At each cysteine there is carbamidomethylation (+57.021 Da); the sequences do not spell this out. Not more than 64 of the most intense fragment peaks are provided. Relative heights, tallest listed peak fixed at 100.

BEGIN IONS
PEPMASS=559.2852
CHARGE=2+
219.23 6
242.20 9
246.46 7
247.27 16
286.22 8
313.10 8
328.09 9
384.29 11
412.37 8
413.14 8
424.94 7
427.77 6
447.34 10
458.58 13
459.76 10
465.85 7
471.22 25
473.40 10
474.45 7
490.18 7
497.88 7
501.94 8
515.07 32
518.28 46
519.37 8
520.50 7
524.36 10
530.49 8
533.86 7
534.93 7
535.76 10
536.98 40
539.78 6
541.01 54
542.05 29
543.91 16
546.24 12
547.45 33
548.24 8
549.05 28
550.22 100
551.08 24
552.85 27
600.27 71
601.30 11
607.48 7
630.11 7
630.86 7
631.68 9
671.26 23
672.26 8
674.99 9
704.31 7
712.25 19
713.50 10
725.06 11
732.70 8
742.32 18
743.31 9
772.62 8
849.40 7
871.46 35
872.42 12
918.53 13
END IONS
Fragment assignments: {"y5": 600.27, "y6": 671.26, "y7": 742.32, "y8": 871.46, "b2": 247.27, "b4": 447.34, "b5": 518.28, "a2": 219.23, "a5": 490.18, "precursor-H2O²⁺": 550.22, "b5 isotope": 519.37, "y5 isotope": 601.30, "y6 isotope": 672.26}
Top hit: VFEAAPQEAR
Reliability: high
Could also be: none close
Modified residues: none
Elemental formula: C49H76N14O16
Matched intensity: 35%
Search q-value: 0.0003
Organism: Ceratopteris richardii

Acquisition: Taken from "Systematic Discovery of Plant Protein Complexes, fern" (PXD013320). Organism: Ceratopteris richardii. Conditions of this sample: run type: fraction series; material: frond extract; extract: native extract, size exclusion chromatography. Peptides were generated by digestion with trypsin. Measurements were performed with Orbitrap Fusion as the instrument. Expect fragment mass errors of up to 0.5 m/z.